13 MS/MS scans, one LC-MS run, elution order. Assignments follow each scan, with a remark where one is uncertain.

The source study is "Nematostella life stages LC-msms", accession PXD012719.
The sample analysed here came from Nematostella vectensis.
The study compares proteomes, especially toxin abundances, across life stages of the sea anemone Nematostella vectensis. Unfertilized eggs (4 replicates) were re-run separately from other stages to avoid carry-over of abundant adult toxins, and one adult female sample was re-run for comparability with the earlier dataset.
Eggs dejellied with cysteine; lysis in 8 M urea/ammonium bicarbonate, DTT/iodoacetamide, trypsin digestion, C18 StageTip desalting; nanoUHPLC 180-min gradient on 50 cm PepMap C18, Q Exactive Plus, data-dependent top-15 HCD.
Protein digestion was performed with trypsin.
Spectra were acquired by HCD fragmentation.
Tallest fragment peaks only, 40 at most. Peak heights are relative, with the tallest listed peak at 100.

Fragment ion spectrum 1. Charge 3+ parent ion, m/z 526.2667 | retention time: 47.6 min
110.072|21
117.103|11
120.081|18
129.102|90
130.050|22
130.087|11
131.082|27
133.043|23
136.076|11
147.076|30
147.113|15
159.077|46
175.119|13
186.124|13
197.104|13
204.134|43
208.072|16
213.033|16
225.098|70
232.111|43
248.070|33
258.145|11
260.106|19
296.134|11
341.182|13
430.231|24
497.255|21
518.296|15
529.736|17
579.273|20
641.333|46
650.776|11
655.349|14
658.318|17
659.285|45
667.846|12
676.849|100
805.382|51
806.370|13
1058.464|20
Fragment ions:
110.072,immonium H
120.081,immonium F
175.119,y_1
197.104,a_2
225.098,b_2
296.134,b_3
497.255,y_14^3+
529.736,b_11-H2O^2+
641.333,y_12^2+
667.846,y_13-H2O^2+
676.849,y_13^2+
1058.464,b_11-H2O
Putative IDs: {"SHASSFTAEGTGIRR": 0.60}

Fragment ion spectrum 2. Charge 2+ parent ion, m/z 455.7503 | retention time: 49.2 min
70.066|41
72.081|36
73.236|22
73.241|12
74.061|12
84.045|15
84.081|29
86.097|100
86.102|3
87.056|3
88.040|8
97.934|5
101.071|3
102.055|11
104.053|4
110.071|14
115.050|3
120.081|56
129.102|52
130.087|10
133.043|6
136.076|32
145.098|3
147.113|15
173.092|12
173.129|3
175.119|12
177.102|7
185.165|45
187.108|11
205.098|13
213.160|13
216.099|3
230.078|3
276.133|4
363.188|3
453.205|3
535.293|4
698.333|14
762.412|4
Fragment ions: -
Putative IDs: not identified

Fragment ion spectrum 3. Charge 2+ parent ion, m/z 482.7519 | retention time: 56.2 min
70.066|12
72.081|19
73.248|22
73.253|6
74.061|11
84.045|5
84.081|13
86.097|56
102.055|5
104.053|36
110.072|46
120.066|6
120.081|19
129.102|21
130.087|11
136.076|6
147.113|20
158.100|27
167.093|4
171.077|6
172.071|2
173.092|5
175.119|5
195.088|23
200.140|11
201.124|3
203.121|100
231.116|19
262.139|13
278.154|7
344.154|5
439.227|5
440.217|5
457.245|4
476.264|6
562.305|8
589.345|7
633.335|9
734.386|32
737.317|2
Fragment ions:
72.081,immonium V
74.061,immonium T
84.081,immonium K-NH3
86.097,immonium L/I
104.053,immonium M
129.102,y_1-H2O
130.087,y_1-NH3
147.113,y_1
172.071,int. GN
173.092,int. TA
201.124,int. VT
203.121,a_2
231.116,b_2
278.154,y_2
344.154,int. TAGN
562.305,y_5
633.335,y_6
734.386,y_7
Putative IDs: {"MVTAGNIMK": 0.90}
Matched intensity: 61%
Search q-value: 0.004

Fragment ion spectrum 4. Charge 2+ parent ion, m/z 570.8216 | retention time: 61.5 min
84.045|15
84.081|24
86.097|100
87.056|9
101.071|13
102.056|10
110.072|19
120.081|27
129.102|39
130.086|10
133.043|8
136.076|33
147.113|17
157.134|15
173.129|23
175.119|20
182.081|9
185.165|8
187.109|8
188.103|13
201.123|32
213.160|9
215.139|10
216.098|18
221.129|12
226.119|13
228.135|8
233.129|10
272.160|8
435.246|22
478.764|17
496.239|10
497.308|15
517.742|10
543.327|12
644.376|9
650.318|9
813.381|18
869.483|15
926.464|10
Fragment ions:
84.045,immonium Q-NH3
86.097,immonium L/I
101.071,immonium Q
173.129,a_2
175.119,y_1
201.123,b_2
272.160,b_3
435.246,y_8^2+
543.327,y_5
644.376,y_6
869.483,y_8
Putative IDs: {"SLAPQTPLTGR": 0.80}

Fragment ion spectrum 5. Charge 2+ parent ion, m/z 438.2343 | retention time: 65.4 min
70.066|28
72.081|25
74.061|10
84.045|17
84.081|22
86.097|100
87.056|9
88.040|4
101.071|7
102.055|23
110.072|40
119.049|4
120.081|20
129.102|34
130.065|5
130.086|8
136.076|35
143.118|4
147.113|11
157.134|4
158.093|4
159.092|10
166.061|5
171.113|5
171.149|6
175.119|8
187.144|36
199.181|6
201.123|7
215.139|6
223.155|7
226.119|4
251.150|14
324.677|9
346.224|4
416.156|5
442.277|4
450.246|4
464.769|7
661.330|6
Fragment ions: -
Putative IDs: no confident match

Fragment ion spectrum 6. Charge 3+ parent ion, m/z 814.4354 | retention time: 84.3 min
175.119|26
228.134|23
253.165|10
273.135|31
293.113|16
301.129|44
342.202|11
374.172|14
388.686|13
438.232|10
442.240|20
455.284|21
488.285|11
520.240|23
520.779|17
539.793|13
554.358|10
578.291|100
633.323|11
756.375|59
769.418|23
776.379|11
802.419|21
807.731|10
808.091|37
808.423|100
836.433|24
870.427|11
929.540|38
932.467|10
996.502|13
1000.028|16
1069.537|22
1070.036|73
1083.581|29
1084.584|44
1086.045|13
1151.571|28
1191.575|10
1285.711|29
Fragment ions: -
Putative IDs: no confident match

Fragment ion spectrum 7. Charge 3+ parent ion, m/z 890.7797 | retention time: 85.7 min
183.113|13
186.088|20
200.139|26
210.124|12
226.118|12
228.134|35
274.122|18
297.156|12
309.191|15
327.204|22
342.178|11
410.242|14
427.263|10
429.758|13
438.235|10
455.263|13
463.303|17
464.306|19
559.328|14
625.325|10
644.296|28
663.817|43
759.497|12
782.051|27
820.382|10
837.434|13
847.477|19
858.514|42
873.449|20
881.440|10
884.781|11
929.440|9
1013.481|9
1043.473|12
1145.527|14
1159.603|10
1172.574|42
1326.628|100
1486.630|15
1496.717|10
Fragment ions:
200.139,a_2
210.124,b_2-H2O
228.134,b_2
309.191,b_3-H2O
327.204,b_3
429.758,y_7^2+
782.051,y_21^3+
858.514,y_7
884.781,precursor-H2O^3+
1159.603,y_10
1172.574,y_21^2+
Putative IDs: {"QVVP(+15.99)QASQLTQAEDGEDPKLEMLK": 0.60}

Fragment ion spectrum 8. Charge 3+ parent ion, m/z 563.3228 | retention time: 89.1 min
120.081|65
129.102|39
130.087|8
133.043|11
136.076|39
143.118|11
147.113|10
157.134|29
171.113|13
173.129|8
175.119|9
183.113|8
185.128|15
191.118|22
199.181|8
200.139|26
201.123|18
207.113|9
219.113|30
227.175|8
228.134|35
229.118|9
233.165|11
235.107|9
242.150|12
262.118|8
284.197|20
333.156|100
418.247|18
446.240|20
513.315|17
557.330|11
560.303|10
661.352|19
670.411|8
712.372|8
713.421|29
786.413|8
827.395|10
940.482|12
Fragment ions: -
Putative IDs: no confident match

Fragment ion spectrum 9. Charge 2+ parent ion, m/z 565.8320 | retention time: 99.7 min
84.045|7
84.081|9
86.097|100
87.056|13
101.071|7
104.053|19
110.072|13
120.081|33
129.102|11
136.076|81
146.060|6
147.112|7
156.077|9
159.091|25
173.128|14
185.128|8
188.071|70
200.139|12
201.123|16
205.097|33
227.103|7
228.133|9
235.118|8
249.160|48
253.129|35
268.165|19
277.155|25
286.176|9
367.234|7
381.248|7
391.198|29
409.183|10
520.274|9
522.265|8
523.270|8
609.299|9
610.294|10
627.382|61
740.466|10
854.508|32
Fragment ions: -
Putative IDs: no confident match

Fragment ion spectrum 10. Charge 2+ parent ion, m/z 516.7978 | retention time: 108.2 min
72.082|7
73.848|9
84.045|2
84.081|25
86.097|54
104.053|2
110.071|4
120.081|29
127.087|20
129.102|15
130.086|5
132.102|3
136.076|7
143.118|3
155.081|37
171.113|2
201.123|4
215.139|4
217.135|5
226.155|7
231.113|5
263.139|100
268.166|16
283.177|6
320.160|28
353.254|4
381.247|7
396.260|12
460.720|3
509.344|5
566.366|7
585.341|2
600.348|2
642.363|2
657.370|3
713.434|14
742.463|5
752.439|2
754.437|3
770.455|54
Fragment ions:
72.082,immonium V
84.081,immonium K-NH3
86.097,immonium L/I
110.071,immonium H
129.102,y_1-H2O
130.086,y_1-NH3
136.076,immonium Y
263.139,b_2
320.160,b_3
585.341,y_5
713.434,y_6
752.439,y_7-H2O
770.455,y_7
Putative IDs: {"VYGKTSHLK": 0.35}

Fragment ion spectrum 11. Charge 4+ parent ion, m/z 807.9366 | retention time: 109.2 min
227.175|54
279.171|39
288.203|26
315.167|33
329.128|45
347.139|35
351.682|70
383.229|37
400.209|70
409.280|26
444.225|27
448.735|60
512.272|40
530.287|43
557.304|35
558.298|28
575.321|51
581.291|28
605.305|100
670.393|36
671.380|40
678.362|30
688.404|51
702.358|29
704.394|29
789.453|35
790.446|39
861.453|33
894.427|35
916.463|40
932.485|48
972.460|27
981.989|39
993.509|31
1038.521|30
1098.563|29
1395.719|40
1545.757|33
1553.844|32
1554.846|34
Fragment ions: -
Putative IDs: unidentified

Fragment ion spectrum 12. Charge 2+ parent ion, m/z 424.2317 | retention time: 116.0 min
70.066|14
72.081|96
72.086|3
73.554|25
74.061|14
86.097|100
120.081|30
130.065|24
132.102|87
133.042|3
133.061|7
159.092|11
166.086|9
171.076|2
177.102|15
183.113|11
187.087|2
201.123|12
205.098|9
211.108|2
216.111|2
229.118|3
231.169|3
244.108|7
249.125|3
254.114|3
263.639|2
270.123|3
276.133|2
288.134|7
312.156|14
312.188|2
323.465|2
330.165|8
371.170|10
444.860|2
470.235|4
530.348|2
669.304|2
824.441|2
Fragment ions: -
Putative IDs: unassigned

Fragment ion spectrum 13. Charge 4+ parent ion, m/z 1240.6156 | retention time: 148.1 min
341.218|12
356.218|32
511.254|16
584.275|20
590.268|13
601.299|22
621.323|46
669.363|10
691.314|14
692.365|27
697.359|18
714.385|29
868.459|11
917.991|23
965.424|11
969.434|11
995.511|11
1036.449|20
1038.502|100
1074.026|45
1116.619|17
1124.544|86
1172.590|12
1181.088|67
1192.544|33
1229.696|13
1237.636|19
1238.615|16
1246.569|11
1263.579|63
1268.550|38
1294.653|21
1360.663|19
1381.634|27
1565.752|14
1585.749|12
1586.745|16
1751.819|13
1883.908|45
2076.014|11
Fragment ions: -
Putative IDs: not identified